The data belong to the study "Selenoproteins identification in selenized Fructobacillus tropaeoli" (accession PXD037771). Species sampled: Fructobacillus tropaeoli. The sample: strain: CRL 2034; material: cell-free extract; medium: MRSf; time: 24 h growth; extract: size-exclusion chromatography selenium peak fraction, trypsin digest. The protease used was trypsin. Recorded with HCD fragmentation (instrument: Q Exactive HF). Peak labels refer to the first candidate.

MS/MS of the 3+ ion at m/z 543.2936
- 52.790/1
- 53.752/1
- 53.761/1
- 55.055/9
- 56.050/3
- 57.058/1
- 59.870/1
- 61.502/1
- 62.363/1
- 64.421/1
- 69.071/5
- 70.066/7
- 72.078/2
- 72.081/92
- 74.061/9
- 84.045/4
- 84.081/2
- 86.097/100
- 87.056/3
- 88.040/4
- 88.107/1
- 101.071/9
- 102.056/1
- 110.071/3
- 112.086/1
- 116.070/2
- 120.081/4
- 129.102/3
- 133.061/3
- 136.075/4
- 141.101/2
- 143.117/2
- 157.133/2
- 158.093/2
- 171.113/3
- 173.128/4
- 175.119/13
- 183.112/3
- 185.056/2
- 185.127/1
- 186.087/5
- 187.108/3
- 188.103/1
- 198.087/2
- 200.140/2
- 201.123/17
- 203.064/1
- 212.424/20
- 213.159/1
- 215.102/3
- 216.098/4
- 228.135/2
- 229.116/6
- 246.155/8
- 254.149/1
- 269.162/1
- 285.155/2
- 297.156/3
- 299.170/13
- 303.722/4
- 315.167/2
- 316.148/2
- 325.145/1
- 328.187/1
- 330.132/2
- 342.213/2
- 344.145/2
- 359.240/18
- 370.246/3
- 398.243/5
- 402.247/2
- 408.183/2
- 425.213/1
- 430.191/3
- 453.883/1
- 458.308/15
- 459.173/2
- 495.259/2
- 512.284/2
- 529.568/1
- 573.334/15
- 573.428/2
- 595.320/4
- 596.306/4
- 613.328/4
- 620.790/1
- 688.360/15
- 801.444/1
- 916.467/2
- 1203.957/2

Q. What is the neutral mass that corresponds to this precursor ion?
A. The expression (m/z − 1.00728) × 3 evaluates to 1626.859 Da.

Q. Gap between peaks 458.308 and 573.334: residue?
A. They sit 115.026 apart, and that matches aspartate (D) (residue mass 115.027).

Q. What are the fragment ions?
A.
72.081 → immonium V
74.061 → immonium T
84.045 → immonium Q-NH3
86.097 → immonium L/I
87.056 → immonium N
88.040 → immonium D
101.071 → immonium Q
112.086 → immonium R-NH3
143.117 → a2
157.133 → internal-LA-CO
158.093 → y1-NH3
171.113 → b2
173.128 → internal-TV-CO
175.119 → y1
183.112 → internal-TV-H2O
185.127 → internal-LA
186.087 → internal-GQ
187.108 → internal-VD-CO
188.103 → internal-NT-CO
198.087 → internal-NT-H2O
200.140 → internal-QV-CO
201.123 → internal-TV
213.159 → internal-VL
215.102 → internal-VD
216.098 → internal-NT
228.135 → internal-QV
229.116 → internal-DI
246.155 → y2
285.155 → internal-GQV
297.156 → internal-VNT-H2O
299.170 → b3
315.167 → internal-VNT
316.148 → internal-TVD
328.187 → internal-VDI
330.132 → internal-DDV
342.213 → y3-NH3
344.145 → internal-DID
359.240 → y3
370.246 → a4
398.243 → b4
430.191 → internal-NTVD
458.308 → y4
459.173 → internal-DIDD
495.259 → b5-NH3
512.284 → b5
573.334 → y5
595.320 → b6-H2O
596.306 → b6-NH3
613.328 → b6
688.360 → y6
801.444 → y7
916.467 → y8

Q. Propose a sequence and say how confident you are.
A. {"IGQVNTVDIDDVLAR": "very strong, 99%"}

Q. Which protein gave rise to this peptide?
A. inorganic diphosphatase (R53137_KAKDMLNK_00141, A0ABN9YN58), residues 214 to 228; number of other genes with the same peptide: 1.

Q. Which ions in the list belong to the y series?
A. y1, y2, y3, y4, y5, y6, y7 and y8.